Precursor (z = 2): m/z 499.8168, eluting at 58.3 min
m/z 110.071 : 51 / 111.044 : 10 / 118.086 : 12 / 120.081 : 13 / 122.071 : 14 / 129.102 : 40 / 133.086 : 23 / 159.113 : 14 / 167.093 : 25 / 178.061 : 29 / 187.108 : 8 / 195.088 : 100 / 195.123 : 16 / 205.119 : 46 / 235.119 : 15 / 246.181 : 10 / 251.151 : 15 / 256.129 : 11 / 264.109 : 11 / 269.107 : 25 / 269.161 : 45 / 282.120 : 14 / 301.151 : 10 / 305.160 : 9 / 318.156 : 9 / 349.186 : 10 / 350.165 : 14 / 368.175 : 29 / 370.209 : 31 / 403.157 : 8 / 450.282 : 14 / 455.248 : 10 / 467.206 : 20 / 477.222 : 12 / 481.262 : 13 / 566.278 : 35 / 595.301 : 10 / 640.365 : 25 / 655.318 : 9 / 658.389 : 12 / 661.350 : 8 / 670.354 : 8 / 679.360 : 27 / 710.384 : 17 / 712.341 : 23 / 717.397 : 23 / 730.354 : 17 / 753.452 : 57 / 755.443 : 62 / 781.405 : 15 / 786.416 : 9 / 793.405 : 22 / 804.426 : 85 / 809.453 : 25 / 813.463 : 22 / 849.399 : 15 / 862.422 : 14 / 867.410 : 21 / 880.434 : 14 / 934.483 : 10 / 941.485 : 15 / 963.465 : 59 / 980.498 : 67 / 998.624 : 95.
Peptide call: SPKDVILKV
How sure: 0.35
Competing matches: SVLPDKLKV (confidence 0.10); VNRNRIKV (confidence 0.10)
Different peptides fit this precursor.
Explained peaks (best match):
998.624 → p
753.452 → b7
640.365 → b6
118.086 → y1
246.181 → y2
Further peaks fit a co-eluting peptide: GHSSFITHL (2+), giving b2 195.088, y2 269.161, b3 282.120, y3 370.209, y6 717.397, b7 730.354, y7 804.426, b8 867.410, y8 941.485

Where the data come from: Derived from Homo sapiens. Sample details: material: primary tumor tissue (colon); clinical group: colorectal adenocarcinoma; extract: HLA class I peptides (W6/32 immunoprecipitation). No protease step here; the peptides were measured undigested. The instrument was Orbitrap Ascend.